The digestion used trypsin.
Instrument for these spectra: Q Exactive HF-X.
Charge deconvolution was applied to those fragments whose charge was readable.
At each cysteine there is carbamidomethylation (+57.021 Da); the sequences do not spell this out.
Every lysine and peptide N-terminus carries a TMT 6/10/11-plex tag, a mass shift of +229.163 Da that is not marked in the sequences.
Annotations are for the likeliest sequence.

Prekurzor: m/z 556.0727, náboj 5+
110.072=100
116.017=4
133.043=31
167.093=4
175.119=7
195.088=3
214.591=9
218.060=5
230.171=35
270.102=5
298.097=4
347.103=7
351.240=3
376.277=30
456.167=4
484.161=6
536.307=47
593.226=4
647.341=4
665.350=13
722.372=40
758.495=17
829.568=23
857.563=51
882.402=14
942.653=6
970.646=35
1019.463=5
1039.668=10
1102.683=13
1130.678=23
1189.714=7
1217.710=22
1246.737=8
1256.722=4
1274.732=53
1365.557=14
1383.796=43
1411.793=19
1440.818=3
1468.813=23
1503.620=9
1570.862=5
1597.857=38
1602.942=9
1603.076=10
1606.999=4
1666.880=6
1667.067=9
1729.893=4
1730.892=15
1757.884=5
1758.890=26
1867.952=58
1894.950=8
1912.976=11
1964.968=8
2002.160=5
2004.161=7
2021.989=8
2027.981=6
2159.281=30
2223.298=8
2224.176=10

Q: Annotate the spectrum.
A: y(1)+ at 376.277 | y(2)+ at 536.307 | y(3)+ at 665.350 | y(4)+ at 722.372 | y(5)+ at 882.402 | y(6)+ at 1019.463 | y(9)+ at 1365.557 | b(2)++ at 351.240 | b(3)+ at 758.495 | b(4)+ at 857.563 | b(5)+ at 970.646 | b(6)+ at 1130.678 | b(7)+ at 1217.710 | b(8)+ at 1274.732 | b(9)+ at 1411.793 | b(10)+ at 1468.813 | b(11)+ at 1597.857 | b(12)+ at 1757.884 | b(13)+ at 1894.950 | y(3)-H2O+ at 647.341 | b(8)-H2O+ at 1256.722 | a(4)+ at 829.568 | a(5)+ at 942.653 | a(6)+ at 1102.683 | a(7)+ at 1189.714 | a(8)+ at 1246.737 | a(9)+ at 1383.796 | a(10)+ at 1440.818 | a(12)+ at 1729.893 | int(GH-CO) at 167.093 | int(GH) at 195.088 | int(CG) at 218.060 | int(CH-CO) at 270.102 | int(CH) at 298.097 | int(GEC) at 347.103 | int(HGEC) at 484.161 | imm. H at 110.072 | imm. C(cam) at 133.043 | whole tag at 230.171

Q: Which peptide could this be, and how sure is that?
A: NKGVLCSGHGECHCGECK - confident

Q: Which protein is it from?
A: Integrin beta-5 (ITGB5, P18084), residues 558 to 575.

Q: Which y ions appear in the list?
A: y1, y2, y3, y4, y5, y6 and y9.

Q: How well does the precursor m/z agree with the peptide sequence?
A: The expected m/z is 556.0729, making the error -0.4 ppm.

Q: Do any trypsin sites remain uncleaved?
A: The peptide has 1, after K2.